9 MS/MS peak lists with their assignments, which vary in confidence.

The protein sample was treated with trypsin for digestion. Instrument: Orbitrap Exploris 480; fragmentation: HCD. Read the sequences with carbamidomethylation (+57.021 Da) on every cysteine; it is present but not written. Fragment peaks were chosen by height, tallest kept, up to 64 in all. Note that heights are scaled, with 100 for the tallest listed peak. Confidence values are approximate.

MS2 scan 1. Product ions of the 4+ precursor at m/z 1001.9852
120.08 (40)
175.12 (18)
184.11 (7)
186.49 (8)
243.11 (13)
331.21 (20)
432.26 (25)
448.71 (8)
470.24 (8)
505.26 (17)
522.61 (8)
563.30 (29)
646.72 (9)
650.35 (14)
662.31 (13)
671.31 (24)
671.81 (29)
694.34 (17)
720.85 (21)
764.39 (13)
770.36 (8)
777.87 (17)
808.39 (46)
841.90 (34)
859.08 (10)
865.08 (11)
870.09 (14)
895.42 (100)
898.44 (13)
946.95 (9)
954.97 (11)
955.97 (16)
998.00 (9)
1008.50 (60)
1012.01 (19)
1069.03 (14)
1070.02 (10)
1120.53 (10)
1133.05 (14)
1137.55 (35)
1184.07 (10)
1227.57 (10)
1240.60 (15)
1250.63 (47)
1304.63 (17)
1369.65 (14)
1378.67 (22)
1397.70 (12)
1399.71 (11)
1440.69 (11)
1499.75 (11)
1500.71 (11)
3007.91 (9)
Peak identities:
175.12  y(1)
331.21  y(3)
432.26  y(4)
563.30  y(5)
694.34  y(6)
808.39  y(7)
895.42  y(8)
1008.50  y(9)
1137.55  y(10)
1250.63  y(11)
1397.70  y(12)
650.35  b(5)
448.71  b(7)++
505.26  b(8)++
1227.57  b(10)
671.31  b(11)++
1440.69  b(12)
720.85  b(12)++
777.87  b(13)++
841.90  b(14)++
898.44  b(15)++
1012.01  b(17)++
1069.03  b(18)++
1133.05  b(19)++
1240.60  b(21)++
1304.63  b(22)++
870.09  b(22)+++
1120.53  y(10)-NH3
662.31  b(11)-H2O++
946.95  b(16)-NH3++
1369.65  b(23)-NH3++
243.11  internal NQ
470.24  internal NQIN
120.08  Imm-F
671.81  b(11)++ isotope
Proposed sequence: IRHQN(deam)DMLMSNVNQINLNQTNQFLELSNMMTGVR (0.80); IRHQ(deam)NDMLMSNVNQINLNQTNQFLELSNMMTGVR (0.15)

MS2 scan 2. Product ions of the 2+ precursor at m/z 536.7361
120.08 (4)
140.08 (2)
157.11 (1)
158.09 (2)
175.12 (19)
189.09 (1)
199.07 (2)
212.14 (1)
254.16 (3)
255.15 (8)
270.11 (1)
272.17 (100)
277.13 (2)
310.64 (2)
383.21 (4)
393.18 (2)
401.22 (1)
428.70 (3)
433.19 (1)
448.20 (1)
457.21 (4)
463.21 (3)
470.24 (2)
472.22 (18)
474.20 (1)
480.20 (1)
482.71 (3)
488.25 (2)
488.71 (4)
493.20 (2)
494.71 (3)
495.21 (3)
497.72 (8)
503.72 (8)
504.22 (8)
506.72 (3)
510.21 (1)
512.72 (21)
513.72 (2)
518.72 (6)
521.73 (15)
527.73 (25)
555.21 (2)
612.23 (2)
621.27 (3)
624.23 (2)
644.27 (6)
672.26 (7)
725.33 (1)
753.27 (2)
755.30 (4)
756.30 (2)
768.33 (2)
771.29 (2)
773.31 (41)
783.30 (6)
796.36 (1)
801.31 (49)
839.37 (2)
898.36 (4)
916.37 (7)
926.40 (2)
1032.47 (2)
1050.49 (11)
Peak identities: none
Proposed sequence: no peptide assigned

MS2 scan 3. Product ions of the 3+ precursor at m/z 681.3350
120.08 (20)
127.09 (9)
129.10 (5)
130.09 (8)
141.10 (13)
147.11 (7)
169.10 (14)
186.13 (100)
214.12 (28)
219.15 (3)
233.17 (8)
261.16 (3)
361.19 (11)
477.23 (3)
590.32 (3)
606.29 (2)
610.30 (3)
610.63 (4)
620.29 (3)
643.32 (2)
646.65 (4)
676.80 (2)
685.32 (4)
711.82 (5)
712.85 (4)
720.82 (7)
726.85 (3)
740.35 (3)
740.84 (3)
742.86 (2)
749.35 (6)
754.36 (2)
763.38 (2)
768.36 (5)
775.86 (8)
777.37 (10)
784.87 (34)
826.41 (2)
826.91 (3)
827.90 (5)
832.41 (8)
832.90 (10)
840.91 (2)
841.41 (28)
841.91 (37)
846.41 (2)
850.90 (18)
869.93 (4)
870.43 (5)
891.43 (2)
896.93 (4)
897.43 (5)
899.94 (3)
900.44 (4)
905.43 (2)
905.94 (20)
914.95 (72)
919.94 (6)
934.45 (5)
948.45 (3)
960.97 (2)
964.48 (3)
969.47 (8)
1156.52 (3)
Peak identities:
147.11  y(1)
477.23  y(5)
590.32  y(6)
1156.52  y(11)
685.32  y(13)++
749.35  y(14)++
784.87  y(15)++
841.41  y(16)++
914.95  y(17)++
610.30  y(17)+++
964.48  y(18)++
643.32  y(18)+++
214.12  b(2)
361.19  b(3)
129.10  y(1)-H2O
130.09  y(1)-NH3
676.80  y(13)-NH3++
740.35  y(14)-H2O++
740.84  y(14)-NH3++
775.86  y(15)-H2O++
832.41  y(16)-H2O++
832.90  y(16)-NH3++
905.94  y(17)-H2O++
186.13  a(2)
233.17  internal FI-CO
261.16  internal FI
120.08  Imm-F
610.63  y(17)+++ isotope
841.91  y(16)++ isotope
Proposed sequence: NVFIAQNVASLQELGGSEK + a calcium ion in place of two protons (+37.947 Da) (site open) (0.90)

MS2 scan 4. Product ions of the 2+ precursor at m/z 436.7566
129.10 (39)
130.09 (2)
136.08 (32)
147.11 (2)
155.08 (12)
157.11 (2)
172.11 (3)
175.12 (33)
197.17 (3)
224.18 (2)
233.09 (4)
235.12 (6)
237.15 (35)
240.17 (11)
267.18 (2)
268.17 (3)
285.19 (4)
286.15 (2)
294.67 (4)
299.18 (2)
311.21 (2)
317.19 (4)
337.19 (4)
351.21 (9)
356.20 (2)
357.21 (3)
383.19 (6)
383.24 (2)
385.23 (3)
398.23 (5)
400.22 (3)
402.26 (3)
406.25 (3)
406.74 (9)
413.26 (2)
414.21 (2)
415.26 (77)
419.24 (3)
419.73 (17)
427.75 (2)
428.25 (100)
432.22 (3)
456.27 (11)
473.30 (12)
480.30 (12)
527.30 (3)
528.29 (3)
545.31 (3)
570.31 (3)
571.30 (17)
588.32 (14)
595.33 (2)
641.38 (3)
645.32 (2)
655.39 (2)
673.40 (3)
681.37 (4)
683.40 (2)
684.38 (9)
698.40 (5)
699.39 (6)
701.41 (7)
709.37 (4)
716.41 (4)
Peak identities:
175.12  y(1)
402.26  y(3)
473.30  y(4)
237.15  y(4)++
588.32  y(5)
294.67  y(5)++
701.41  y(6)
351.21  y(6)++
172.11  b(1)
285.19  b(2)
400.22  b(3)
698.40  b(6)
157.11  y(1)-H2O
385.23  y(3)-NH3
456.27  y(4)-NH3
570.31  y(5)-H2O
571.30  y(5)-NH3
286.15  y(5)-NH3++
683.40  y(6)-H2O
684.38  y(6)-NH3
267.18  b(2)-H2O
268.17  b(2)-NH3
383.19  b(3)-NH3
681.37  b(6)-NH3
427.75  prec-H2O++
428.25  prec-NH3++
299.18  internal AAR
414.21  internal DAAR
Proposed sequence: (carb)-KIDAARR (0.90)
Precursor error: -0.2 ppm; Bonds covered: 5 of 6

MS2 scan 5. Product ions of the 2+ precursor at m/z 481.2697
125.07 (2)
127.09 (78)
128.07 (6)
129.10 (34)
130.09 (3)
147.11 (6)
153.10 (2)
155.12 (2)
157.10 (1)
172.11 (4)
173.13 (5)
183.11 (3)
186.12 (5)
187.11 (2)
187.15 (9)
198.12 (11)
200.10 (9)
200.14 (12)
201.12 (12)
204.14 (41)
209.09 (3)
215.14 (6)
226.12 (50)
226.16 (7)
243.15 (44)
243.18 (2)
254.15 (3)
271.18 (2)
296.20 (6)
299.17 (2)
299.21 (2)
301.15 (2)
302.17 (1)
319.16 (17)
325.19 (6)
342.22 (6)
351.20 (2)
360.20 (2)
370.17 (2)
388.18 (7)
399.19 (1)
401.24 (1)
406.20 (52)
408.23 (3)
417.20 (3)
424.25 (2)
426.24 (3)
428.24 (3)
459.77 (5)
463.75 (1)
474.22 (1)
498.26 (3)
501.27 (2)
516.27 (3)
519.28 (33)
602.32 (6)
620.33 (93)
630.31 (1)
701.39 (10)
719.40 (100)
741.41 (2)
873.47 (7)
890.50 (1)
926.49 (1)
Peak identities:
147.11  y(1)
204.14  y(2)
319.16  y(3)
406.20  y(4)
519.28  y(5)
620.33  y(6)
719.40  y(7)
360.20  y(7)++
890.50  y(8)
243.15  b(2)
342.22  b(3)
129.10  y(1)-H2O
130.09  y(1)-NH3
186.12  y(2)-H2O
187.11  y(2)-NH3
301.15  y(3)-H2O
388.18  y(4)-H2O
501.27  y(5)-H2O
602.32  y(6)-H2O
701.39  y(7)-H2O
351.20  y(7)-H2O++
873.47  y(8)-NH3
226.12  b(2)-NH3
325.19  b(3)-NH3
426.24  b(4)-NH3
173.13  internal VT-CO
183.11  internal VT-H2O
187.15  internal TI-CO
201.12  internal VT
215.14  internal TI
243.18  internal K(carb)V-CO
271.18  internal K(carb)V
302.17  internal TIS
401.24  internal VTIS
417.20  internal TISD
Proposed sequence: AK(carb)VTISDGK (0.85)
Precursor error: +0.9 ppm; Bonds covered: 8 of 8

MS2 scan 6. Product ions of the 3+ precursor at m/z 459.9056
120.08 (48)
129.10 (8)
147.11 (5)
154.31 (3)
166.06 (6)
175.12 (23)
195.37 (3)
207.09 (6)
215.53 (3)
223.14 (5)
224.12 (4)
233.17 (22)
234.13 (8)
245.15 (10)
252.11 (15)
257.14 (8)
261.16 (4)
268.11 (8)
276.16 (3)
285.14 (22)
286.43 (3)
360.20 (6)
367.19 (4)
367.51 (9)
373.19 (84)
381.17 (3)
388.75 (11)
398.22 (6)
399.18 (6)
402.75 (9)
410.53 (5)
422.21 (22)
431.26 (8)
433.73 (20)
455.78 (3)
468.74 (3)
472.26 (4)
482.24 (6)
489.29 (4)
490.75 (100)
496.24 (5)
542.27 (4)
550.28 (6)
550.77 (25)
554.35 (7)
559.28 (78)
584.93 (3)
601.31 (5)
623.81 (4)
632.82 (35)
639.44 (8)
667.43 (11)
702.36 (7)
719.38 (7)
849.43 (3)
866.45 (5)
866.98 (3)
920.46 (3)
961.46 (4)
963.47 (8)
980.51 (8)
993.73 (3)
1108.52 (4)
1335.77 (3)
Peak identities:
175.12  y(1)
489.29  y(4)
245.15  y(4)++
719.38  y(6)
360.20  y(6)++
866.45  y(7)
433.73  y(7)++
980.51  y(8)
490.75  y(8)++
559.28  y(9)++
373.19  y(9)+++
632.82  y(10)++
422.21  y(10)+++
261.16  b(2)
398.22  b(3)
472.26  y(4)-NH3
601.31  y(5)-NH3
702.36  y(6)-NH3
849.43  y(7)-NH3
963.47  y(8)-NH3
482.24  y(8)-NH3++
550.28  y(9)-H2O++
550.77  y(9)-NH3++
623.81  y(10)-H2O++
233.17  a(2)
224.12  internal HN-CO
252.11  internal HN
257.14  internal FH-CO
285.14  internal FH
399.18  internal FHN
120.08  Imm-F
Proposed sequence: IFHNFTETGRR (0.99)
Precursor error: +0.0 ppm; Bonds covered: 7 of 10

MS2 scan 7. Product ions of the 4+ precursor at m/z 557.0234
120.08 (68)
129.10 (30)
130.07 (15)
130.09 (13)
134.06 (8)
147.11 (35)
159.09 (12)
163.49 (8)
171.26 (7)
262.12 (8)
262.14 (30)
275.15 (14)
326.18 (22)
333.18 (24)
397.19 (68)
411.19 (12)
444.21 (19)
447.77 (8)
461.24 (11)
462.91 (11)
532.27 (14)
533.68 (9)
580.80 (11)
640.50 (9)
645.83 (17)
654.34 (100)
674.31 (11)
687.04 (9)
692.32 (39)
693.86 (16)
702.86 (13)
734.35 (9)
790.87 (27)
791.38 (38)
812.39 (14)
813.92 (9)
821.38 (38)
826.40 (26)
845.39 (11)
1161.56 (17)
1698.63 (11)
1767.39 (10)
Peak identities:
147.11  y(1)
262.14  y(2)
333.18  y(3)
461.24  y(4)
580.80  y(10)++
654.34  y(11)++
702.86  y(12)++
674.31  b(5)
821.38  b(6)
411.19  b(6)++
790.87  b(12)++
826.40  b(13)++
129.10  y(1)-H2O
130.09  y(1)-NH3
444.21  y(4)-NH3
645.83  y(11)-NH3++
693.86  y(12)-H2O++
120.08  Imm-F
159.09  Imm-W
791.38  b(12)++ isotope
Proposed sequence: SRWFD(-h2o)FPFTREEALQADK (0.35); S(-h2o)RWFDFPFTREEALQADK (0.35)

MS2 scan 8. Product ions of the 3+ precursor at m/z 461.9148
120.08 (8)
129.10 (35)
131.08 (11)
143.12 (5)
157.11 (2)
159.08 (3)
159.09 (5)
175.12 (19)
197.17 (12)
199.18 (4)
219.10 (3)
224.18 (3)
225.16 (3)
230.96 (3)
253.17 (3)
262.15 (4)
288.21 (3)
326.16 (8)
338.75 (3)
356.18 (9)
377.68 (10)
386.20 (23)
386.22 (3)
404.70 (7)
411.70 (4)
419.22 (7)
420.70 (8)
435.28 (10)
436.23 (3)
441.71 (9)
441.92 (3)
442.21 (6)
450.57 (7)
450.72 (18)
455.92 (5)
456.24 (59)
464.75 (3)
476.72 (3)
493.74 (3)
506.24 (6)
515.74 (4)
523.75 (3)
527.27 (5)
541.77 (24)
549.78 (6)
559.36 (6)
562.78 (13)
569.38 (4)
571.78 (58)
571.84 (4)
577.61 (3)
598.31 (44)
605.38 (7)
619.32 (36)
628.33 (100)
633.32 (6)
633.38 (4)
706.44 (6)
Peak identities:
175.12  y(1)
288.21  y(2)
435.28  y(3)
605.38  y(5)
450.72  y(7)++
571.78  y(9)++
628.33  y(10)++
419.22  y(10)+++
326.16  b(5)++
157.11  y(1)-H2O
441.71  y(7)-H2O++
442.21  y(7)-NH3++
506.24  y(8)-H2O++
562.78  y(9)-H2O++
619.32  y(10)-H2O++
224.18  b(2)-H2O
225.16  b(2)-NH3
455.92  prec-H2O+++
456.24  prec-NH3+++
120.08  Imm-F
Proposed sequence: KLLEEQGIFLR with a calcium ion in place of two protons (+37.947 Da) (unlocalised) (0.90)

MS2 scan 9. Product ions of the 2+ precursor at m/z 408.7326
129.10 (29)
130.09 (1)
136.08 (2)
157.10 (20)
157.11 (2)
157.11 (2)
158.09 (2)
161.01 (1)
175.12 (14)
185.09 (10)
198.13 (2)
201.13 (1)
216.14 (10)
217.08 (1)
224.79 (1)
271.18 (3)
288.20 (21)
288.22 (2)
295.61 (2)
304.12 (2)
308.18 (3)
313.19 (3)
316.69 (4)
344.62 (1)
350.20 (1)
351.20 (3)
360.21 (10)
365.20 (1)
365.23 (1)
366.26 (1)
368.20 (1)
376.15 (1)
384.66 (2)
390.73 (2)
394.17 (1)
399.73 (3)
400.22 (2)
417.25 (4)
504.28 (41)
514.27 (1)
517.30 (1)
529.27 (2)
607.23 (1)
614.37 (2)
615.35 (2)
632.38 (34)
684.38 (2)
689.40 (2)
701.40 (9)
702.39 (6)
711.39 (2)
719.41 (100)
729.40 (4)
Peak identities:
175.12  y(1)
288.20  y(2)
417.25  y(3)
504.28  y(4)
632.38  y(5)
316.69  y(5)++
719.41  y(6)
360.21  y(6)++
185.09  b(2)
313.19  b(3)
400.22  b(4)
529.27  b(5)
157.11  y(1)-H2O
158.09  y(1)-NH3
271.18  y(2)-NH3
614.37  y(5)-H2O
615.35  y(5)-NH3
308.18  y(5)-NH3++
701.40  y(6)-H2O
702.39  y(6)-NH3
351.20  y(6)-H2O++
157.10  a(2)
399.73  prec-H2O++
198.13  internal SK-H2O
216.14  internal SK
217.08  internal SE
Proposed sequence: PSKSELR (0.99)
Precursor error: +0.6 ppm; Bonds covered: 6 of 6